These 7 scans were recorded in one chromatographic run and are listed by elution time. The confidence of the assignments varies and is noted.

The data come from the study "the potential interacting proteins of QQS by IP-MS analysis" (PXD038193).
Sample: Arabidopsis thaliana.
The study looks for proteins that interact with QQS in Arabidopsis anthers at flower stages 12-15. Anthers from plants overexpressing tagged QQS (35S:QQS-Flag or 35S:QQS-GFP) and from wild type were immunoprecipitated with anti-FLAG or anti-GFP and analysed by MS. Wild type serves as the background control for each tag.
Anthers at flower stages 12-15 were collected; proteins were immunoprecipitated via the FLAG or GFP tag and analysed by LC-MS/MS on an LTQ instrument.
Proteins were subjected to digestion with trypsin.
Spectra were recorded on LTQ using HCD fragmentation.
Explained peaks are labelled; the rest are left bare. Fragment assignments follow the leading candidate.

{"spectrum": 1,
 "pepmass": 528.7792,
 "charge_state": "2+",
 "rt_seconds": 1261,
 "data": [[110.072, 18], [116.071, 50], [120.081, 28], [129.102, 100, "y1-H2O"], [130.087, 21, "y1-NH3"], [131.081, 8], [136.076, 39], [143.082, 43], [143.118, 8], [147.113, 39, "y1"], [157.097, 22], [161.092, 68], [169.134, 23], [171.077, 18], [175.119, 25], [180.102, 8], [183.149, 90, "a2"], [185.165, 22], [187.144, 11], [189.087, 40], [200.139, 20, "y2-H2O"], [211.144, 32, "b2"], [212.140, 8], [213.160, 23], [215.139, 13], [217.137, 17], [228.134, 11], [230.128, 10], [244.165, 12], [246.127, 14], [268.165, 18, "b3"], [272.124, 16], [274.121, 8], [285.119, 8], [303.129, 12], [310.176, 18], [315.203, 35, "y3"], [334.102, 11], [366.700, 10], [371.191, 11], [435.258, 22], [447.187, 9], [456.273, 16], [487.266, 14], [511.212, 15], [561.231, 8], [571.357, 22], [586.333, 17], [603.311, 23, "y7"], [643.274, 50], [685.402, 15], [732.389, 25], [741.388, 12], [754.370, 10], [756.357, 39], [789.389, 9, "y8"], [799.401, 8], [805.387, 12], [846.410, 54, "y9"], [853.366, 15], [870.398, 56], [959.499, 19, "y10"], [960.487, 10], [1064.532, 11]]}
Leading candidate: PLGWGSGSPAK
Confidence: firm
Error: +3.6 ppm; Order not fixed by the main ion series: G5-S8, P9-A10

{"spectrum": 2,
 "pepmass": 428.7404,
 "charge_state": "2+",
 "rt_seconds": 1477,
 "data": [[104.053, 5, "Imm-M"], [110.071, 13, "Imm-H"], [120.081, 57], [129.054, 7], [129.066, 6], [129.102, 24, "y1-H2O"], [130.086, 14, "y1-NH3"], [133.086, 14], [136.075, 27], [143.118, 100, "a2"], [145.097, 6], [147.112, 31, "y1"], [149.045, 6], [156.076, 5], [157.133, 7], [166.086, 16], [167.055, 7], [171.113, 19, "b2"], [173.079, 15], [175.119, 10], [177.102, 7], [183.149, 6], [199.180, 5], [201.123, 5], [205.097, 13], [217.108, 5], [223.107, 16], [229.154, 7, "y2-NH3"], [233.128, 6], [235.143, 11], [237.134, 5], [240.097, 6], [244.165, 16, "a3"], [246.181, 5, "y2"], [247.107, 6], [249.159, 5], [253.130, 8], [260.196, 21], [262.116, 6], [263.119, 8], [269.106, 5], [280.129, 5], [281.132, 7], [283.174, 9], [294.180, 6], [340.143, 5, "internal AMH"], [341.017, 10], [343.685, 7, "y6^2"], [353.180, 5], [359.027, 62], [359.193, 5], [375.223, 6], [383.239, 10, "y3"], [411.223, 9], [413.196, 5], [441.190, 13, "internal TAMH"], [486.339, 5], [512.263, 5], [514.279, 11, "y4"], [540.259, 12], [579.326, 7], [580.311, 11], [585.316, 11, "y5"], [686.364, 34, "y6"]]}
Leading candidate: GITAMHVK
Confidence: firm
Error: +3.0 ppm; Order not fixed by the main ion series: G1-I2

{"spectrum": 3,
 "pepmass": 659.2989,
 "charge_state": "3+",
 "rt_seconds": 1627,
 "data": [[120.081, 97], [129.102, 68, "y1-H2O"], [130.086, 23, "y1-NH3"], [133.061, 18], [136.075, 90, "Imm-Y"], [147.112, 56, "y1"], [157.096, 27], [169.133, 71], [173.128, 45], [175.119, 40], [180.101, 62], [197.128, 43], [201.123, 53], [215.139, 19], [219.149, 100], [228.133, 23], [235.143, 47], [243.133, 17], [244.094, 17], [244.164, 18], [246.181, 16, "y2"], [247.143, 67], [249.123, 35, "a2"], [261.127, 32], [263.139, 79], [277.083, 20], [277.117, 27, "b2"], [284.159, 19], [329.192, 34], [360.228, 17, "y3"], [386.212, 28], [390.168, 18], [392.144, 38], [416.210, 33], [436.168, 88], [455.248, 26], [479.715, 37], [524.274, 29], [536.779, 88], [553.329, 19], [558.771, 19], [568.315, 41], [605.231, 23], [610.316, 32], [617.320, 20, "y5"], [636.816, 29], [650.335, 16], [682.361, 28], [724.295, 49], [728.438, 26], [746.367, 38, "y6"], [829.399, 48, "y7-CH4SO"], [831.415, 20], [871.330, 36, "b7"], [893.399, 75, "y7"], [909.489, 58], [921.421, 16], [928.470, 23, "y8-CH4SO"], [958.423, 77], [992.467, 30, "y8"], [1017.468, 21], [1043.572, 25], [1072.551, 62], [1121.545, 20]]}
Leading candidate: LM[Dioxidation]EYGNMLVM[Oxidation]EQENVK
Confidence: fair
Other candidates: LMEYGNM[Dioxidation]LVM[Oxidation]EQENVK (speculative)
The fragments leave the site open.

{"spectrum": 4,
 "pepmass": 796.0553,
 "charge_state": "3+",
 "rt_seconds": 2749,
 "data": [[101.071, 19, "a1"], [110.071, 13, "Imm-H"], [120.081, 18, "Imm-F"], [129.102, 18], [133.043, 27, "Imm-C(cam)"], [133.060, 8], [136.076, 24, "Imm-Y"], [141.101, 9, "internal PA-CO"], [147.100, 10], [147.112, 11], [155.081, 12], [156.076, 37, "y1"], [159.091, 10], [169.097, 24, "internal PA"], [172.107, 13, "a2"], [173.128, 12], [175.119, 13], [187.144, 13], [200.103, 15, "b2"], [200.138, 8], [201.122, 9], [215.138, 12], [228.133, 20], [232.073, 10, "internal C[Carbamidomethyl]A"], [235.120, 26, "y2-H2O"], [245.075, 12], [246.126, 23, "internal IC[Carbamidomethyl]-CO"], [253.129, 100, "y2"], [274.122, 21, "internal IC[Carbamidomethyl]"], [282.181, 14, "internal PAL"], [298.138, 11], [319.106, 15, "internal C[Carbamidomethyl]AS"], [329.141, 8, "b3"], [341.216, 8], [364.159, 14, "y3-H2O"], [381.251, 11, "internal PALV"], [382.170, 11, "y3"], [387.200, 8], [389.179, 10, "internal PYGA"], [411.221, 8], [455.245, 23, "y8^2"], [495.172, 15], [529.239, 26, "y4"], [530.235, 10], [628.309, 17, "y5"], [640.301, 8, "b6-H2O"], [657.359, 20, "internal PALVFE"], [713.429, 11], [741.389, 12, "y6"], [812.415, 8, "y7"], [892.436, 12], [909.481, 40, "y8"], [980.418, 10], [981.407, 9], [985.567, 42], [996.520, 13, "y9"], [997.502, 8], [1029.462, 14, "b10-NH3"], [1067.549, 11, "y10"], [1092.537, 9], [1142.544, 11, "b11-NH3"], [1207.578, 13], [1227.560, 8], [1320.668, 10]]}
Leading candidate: QAESNKPYGAIC[Carbamidomethyl]ASPALVFEPH
Confidence: firm
Error: +0.7 ppm; Order not fixed by the main ion series: Q1-A2, S4-C12

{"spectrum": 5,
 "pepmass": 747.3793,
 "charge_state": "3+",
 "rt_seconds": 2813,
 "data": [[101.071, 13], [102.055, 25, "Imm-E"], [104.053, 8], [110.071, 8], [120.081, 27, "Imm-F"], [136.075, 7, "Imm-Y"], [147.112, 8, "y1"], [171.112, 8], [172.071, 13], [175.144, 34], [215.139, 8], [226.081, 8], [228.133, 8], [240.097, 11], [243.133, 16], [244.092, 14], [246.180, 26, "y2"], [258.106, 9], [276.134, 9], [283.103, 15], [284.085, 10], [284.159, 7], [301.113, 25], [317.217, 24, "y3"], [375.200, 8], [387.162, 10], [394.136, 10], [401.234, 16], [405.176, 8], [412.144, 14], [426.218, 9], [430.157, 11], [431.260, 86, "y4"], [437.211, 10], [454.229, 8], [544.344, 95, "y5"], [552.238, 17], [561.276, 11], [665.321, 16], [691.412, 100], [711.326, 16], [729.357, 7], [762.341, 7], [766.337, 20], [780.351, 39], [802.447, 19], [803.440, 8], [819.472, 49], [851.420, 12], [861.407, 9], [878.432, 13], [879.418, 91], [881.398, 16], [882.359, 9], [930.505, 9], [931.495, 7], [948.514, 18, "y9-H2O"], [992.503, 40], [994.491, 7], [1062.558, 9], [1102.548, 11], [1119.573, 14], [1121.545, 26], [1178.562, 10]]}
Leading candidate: VGGSLSPAFTIDEATSYINAVK
Confidence: speculative

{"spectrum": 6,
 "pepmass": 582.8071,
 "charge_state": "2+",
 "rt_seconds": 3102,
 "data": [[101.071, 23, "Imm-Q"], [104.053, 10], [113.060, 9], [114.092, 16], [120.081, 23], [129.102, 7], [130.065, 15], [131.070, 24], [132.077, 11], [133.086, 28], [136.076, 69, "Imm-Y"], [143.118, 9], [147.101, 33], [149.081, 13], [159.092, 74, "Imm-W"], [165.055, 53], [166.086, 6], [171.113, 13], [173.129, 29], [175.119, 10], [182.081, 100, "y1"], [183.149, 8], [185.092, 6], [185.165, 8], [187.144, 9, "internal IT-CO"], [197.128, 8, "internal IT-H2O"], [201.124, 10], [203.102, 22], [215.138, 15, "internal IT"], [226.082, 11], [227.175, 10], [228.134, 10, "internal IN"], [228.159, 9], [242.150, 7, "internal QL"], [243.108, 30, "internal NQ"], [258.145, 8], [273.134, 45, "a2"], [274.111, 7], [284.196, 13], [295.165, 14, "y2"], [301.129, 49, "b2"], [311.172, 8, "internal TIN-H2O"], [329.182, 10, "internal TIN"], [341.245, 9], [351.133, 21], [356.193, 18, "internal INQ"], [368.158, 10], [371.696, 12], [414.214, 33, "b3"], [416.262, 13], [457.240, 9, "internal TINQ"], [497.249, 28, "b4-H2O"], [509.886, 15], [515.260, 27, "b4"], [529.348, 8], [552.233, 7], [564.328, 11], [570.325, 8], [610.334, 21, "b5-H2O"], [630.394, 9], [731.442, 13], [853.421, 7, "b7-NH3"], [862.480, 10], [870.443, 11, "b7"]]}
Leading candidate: NWITINQLY
Confidence: firm
Error: +1.8 ppm; Order not fixed by the main ion series: N1-W2, I5-Q7

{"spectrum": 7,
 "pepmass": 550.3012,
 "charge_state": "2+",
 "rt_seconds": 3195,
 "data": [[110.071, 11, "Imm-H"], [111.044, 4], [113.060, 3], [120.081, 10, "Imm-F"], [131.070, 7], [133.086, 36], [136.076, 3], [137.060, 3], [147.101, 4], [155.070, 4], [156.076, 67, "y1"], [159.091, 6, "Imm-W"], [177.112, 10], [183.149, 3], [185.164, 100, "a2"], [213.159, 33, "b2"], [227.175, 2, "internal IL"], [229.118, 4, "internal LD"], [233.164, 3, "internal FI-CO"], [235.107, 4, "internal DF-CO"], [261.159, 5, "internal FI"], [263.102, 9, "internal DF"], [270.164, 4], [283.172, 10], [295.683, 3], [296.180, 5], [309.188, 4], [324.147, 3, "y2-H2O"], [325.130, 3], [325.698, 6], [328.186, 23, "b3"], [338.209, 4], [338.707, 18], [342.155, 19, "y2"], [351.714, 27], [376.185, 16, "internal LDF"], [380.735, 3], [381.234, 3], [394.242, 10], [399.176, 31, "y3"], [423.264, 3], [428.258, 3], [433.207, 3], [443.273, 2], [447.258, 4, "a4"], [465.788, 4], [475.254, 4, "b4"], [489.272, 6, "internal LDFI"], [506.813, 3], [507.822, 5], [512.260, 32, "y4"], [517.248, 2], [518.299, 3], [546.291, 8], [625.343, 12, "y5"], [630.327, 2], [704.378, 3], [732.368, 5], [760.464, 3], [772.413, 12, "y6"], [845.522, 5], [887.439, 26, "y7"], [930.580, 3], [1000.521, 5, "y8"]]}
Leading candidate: VLDFILGWH
Confidence: firm
Error: +1.5 ppm; Order not fixed by the main ion series: none